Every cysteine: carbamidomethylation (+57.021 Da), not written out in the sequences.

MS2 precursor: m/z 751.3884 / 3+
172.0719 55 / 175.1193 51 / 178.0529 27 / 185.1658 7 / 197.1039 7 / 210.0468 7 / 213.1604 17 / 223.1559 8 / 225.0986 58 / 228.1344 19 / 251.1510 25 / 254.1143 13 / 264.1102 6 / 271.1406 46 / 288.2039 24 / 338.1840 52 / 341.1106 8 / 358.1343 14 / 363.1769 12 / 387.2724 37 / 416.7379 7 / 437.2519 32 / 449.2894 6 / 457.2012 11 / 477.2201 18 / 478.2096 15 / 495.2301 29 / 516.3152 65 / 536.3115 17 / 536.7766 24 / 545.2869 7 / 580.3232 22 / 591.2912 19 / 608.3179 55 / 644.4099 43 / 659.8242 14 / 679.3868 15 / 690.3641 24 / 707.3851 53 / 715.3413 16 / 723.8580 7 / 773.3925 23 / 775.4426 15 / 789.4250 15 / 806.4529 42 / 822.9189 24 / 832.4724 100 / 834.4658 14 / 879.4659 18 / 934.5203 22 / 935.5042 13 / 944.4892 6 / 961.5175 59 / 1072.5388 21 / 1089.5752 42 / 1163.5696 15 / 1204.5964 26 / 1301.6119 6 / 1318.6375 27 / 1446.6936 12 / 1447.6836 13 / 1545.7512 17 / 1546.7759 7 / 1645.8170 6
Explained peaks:
175.1193: y1
288.2039: y2
387.2724: y3
516.3152: y4
644.4099: y5
775.4426: y6
832.4724: y7
416.7379: y7++
961.5175: y8
1089.5752: y9
545.2869: y9++
1204.5964: y10
1318.6375: y11
659.8242: y11++
1446.6936: y12
723.8580: y12++
1545.7512: y13
773.3925: y13++
822.9189: y14++
879.4659: y15++
172.0719: b2
271.1406: b3
495.2301: b5
608.3179: b6
707.3851: b7
806.4529: b8
934.5203: b9
1163.5696: b11
944.4892: y8-NH3
1072.5388: y9-NH3
536.7766: y9-NH3++
1301.6119: y11-NH3
715.3413: y12-NH3++
254.1143: b3-NH3
477.2201: b5-H2O
478.2096: b5-NH3
591.2912: b6-NH3
690.3641: b7-NH3
789.4250: b8-NH3
580.3232: a6
679.3868: a7
185.1658: int(LV-CO)
197.1039: int(SH-CO)
213.1604: int(LV)
223.1559: int(HL-CO)
225.0986: int(SH)
228.1344: int(VQ)
251.1510: int(HL)
338.1840: int(SHL)
358.1343: int(QND)
437.2519: int(VSHL)
449.2894: int(HLVV)
457.2012: int(VQND)
Candidates, best first:
  NGVSHLVVQNDQEGMKEVLR [99%]
Modified residues: none
Share of listed intensity explained: 92%
Bond coverage: 17 of 19
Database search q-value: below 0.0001
Order not fixed by the main ion series: N1-G2, S4-H5

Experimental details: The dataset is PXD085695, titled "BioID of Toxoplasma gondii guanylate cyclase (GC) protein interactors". Species of origin: Toxoplasma gondii RH. Sample details: strain: RH; material: tachyzoites (purified from human foreskin fibroblasts); treatment: biotin 160 µM; time: 18 h; medium: D10 medium on human foreskin fibroblasts; extract: streptavidin pull-down of biotinylated proteins, on-bead trypsin digest. The digestion used trypsin. Instrument used: Q Exactive.